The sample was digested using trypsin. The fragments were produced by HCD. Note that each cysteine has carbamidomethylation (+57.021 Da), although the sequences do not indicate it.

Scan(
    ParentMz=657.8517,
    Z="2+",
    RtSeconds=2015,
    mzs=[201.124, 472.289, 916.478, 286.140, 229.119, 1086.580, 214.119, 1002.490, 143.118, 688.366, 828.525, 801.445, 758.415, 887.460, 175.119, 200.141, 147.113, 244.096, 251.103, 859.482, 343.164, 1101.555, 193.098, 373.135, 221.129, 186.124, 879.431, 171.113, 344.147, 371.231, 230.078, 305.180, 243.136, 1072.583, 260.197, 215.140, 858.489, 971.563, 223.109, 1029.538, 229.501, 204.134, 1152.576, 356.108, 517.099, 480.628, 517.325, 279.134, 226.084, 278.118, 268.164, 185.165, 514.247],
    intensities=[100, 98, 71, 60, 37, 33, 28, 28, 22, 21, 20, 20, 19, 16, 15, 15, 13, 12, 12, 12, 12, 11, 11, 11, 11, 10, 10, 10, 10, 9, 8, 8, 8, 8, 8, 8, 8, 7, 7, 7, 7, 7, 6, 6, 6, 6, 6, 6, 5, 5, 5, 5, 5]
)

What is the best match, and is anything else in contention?
DIGIDLTDPSLR
Confidence: almost certain

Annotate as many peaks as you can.
int. IG-CO (143.12) | int. IG (171.11) | y1 (175.12) | a2 (201.12) | int. LT (215.14) | b2 (229.12) | b3 (286.14) | y4 (472.29) | b5 (514.25) | y6 (688.37) | y7 (801.45) | y8 (916.48) | y10 (1086.58)

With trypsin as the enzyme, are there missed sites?
No, none.